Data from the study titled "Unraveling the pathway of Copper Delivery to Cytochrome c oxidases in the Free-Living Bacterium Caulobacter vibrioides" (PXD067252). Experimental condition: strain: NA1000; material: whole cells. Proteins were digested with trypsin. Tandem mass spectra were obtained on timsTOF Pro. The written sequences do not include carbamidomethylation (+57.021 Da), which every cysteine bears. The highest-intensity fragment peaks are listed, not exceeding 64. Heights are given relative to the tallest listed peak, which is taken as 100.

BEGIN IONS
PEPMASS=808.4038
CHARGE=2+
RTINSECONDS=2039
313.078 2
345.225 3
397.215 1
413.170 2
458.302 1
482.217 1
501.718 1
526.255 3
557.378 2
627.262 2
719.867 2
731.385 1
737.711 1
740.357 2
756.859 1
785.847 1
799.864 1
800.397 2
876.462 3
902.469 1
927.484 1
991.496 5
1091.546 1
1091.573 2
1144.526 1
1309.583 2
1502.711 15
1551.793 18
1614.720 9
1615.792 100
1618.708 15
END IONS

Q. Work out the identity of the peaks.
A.
y3	345.225
y4	458.302
y5	557.378
y8	876.462
y9	991.496
y14	1502.711
b4	397.215
b5	526.255
b7	740.357

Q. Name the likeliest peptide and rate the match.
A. IPGEEVDGM(ox)DVIAVR (high, 99%)